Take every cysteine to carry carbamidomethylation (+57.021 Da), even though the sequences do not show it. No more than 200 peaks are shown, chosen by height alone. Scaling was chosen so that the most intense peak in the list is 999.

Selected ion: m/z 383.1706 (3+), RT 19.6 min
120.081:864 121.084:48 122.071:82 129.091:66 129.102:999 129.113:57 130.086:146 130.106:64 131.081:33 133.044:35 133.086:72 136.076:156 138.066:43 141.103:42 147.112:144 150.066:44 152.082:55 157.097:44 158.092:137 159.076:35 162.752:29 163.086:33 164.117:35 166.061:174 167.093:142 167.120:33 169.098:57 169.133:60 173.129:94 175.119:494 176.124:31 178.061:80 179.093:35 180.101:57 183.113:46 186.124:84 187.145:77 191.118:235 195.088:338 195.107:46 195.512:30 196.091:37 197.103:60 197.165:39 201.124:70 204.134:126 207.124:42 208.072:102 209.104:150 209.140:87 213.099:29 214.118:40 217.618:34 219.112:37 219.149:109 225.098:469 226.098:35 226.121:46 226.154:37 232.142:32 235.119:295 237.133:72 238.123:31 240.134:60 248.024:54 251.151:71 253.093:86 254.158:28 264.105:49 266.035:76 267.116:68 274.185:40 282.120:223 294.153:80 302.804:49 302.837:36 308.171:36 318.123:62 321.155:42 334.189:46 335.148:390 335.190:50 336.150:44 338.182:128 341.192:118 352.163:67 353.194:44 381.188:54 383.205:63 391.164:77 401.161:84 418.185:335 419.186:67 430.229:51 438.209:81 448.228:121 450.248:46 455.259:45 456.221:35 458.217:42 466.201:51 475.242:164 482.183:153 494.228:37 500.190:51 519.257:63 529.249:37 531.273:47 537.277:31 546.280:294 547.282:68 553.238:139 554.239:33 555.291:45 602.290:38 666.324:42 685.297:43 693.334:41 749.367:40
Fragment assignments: 175.119 [y1] | 335.148 [y2] | 482.183 [y3] | 225.098 [b2] | 282.120 [b3] | 381.188 [b4] | 438.209 [b5] | 553.238 [b6] | 666.324 [b7] | 158.092 [y1-NH3] | 318.123 [y2-NH3] | 418.185 [y3-CH4SO] | 531.273 [y4-CH4SO] | 264.105 [b3-H2O] | 197.103 [a2] | 353.194 [a4] | 214.118 [GVG internal] | 129.113 [immonium R] | 133.044 [immonium C(cam)] | 176.124 [y1 13C] | 336.150 [y2 13C] | 419.186 [y3-CH4SO 13C] | 554.239 [b6 13C]
Possible identities:
1) SHGVGDLM(+15.99)CR | 99%
Calculated monoisotopic mass: 1146.4910 Da; Precursor mass error: -0.9 ppm; Share of listed intensity explained: 26%; Cleavages seen: 8 of 9; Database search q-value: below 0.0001; Protein match: Chaperone protein DnaJ (dnaJ, B4F2V6); Protein positions: 317-326; Measured neutral mass: 1146.490 Da

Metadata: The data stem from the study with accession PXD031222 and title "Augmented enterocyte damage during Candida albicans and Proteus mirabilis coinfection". The study covers Candida albicans and Proteus mirabilis HI4320. Experimental condition: strain: HI4320; medium: KBM cell culture medium; treatment: none (unconditioned medium); time: 5 h. Digestion was done with trypsin. The mass spectrometer used for acquisition was Q Exactive HF.